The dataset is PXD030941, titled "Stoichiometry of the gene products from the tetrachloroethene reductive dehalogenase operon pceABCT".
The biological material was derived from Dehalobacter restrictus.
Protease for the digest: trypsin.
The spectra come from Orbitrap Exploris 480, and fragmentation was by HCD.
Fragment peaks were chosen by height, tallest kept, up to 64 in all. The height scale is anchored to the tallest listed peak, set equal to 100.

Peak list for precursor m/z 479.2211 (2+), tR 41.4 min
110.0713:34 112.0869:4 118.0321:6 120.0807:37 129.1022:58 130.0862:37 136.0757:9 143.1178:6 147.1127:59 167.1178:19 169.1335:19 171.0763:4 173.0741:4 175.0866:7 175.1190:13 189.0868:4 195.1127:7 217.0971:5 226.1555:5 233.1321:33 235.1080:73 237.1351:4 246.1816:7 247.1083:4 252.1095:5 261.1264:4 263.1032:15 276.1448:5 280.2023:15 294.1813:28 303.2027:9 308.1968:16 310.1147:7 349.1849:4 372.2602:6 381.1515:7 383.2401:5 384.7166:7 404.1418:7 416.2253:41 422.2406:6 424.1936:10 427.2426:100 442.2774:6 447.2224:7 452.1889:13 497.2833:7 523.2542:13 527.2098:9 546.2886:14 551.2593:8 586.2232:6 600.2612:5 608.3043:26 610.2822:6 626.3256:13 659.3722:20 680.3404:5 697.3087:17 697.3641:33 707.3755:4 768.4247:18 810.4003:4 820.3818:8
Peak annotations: {"147.11": "y1", "294.18": "y2", "523.25": "y4", "610.28": "y5", "697.31": "y6", "810.40": "y7", "261.13": "b2", "129.10": "y1-H2O", "130.09": "y1-NH3", "600.26": "b6-CH4SO", "233.13": "a2", "447.22": "precursor-CH4SO^2", "404.14": "int SSND", "120.08": "imm. F"}
ID: M(+15.99)ISSNDFK
Confidence: confident, 99%
Modified residues: oxidation on M1
Formula: C40H64N10O15S
Monoisotopic mass: 956.4273 Da
Bonds covered: 6 of 7
From protein: Elongation factor P (efp, A0A857DIC0)
Location: 1-8
Protein's organism: Dehalobacter restrictus
Neutral mass: 956.428 Da
Order taken from the database: N5-D6